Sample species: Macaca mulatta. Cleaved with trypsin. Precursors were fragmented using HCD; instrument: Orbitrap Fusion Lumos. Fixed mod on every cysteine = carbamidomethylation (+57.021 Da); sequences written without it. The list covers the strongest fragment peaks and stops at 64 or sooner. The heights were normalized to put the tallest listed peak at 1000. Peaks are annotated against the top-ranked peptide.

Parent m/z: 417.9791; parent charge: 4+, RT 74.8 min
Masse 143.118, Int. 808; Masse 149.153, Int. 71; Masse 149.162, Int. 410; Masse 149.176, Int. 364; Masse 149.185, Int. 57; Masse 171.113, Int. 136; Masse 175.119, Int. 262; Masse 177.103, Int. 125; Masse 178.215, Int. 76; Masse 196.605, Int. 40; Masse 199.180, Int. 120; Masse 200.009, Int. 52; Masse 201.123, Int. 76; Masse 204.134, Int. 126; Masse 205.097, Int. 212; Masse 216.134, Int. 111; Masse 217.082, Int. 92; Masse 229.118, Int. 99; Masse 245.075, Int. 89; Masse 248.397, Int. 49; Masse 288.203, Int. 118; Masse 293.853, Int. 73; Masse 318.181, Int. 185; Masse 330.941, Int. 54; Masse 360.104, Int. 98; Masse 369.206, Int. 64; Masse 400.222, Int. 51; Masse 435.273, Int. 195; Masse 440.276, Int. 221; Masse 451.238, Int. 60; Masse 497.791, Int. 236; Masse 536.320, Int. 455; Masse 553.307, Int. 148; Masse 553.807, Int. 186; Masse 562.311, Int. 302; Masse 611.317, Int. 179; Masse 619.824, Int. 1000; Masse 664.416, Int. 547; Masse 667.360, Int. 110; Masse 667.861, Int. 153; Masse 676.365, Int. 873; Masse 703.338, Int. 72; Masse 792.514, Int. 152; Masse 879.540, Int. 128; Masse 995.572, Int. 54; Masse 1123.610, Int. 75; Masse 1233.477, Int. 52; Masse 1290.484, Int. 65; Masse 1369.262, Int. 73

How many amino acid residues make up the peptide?
It has 14 residues.

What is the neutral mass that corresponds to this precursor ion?
Mass (neutral) 1667.887 Da, computed as (m/z − 1.00728) × 4.

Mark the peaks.
175.12  y1
288.20  y2
435.27  y3
536.32  y4
664.42  y5
792.51  y6
879.54  y7
440.28  y7++
293.85  y7+++
497.79  y8++
1123.61  y9
562.31  y9++
619.82  y10++
676.37  y11++
205.10  b2
318.18  b3
553.31  y9-H2O++
611.32  y10-NH3++
667.36  y11-H2O++
177.10  a2
143.12  int(GL-CO)
171.11  int(GL)
201.12  int(LD-CO)
216.13  int(SK)
217.08  int(DE-CO)
229.12  int(LD)
245.08  int(DE)
360.10  int(DED)
553.81  y9-H2O++ 13C
667.86  y11-H2O++ 13C

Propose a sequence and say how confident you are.
FGLLDEDSKKTFLR
Assignment confidence: 99%

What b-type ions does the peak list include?
b2 and b3.

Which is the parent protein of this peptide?
Uncharacterized protein (LOC721200, A0A1D5Q2R8), residues 283 to 296.

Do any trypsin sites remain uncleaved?
Yes: after K9 and K10 (2 in all).